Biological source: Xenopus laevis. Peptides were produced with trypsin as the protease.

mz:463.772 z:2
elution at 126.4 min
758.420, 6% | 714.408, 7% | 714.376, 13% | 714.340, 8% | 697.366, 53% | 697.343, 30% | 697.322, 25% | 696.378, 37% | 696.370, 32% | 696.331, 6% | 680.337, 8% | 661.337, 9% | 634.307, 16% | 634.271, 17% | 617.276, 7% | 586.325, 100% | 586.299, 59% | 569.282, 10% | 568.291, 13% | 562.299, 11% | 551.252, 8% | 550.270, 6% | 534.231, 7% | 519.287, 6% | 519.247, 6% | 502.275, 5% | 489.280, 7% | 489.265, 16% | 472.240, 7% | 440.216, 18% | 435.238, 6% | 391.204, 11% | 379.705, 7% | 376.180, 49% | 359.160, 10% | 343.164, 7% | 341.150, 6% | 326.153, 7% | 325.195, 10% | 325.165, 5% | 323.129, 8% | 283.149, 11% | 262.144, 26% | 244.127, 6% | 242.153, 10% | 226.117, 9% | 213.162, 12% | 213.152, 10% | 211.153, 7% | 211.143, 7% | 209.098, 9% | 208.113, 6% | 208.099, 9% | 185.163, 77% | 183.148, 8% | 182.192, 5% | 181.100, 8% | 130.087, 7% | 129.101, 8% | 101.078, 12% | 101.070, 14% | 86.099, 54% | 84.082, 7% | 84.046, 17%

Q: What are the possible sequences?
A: {"VIQPLNDK": "confident, 99%"}

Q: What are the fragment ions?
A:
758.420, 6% unassigned | 714.408, 7% unassigned | 714.376, 13% y(6) | 714.340, 8% unassigned | 697.366, 53% unassigned | 697.343, 30% y(6)-NH3 | 697.322, 25% unassigned | 696.378, 37% unassigned | 696.370, 32% y(6)-H2O | 696.331, 6% unassigned | 680.337, 8% unassigned | 661.337, 9% unassigned | 634.307, 16% unassigned | 634.271, 17% unassigned | 617.276, 7% unassigned | 586.325, 100% y(5) | 586.299, 59% unassigned | 569.282, 10% y(5)-NH3 | 568.291, 13% y(5)-H2O | 562.299, 11% unassigned | 551.252, 8% unassigned | 550.270, 6% unassigned | 534.231, 7% unassigned | 519.287, 6% unassigned | 519.247, 6% unassigned | 502.275, 5% unassigned | 489.280, 7% unassigned | 489.265, 16% y(4) | 472.240, 7% y(4)-NH3 | 440.216, 18% internal PLND | 435.238, 6% unassigned | 391.204, 11% unassigned | 379.705, 7% unassigned | 376.180, 49% y(3) | 359.160, 10% y(3)-NH3 | 343.164, 7% internal LND | 341.150, 6% unassigned | 326.153, 7% unassigned | 325.195, 10% unassigned | 325.165, 5% unassigned | 323.129, 8% unassigned | 283.149, 11% unassigned | 262.144, 26% y(2) | 244.127, 6% y(2)-H2O | 242.153, 10% internal IQ | 226.117, 9% internal QP | 213.162, 12% b(2) | 213.152, 10% unassigned | 211.153, 7% unassigned | 211.143, 7% internal PL | 209.098, 9% unassigned | 208.113, 6% unassigned | 208.099, 9% unassigned | 185.163, 77% a(2) | 183.148, 8% internal PL-CO | 182.192, 5% unassigned | 181.100, 8% unassigned | 130.087, 7% y(1)-NH3 | 129.101, 8% y(1)-H2O | 101.078, 12% unassigned | 101.070, 14% imm Q | 86.099, 54% imm L/I | 84.082, 7% imm K-NH3 | 84.046, 17% imm Q-NH3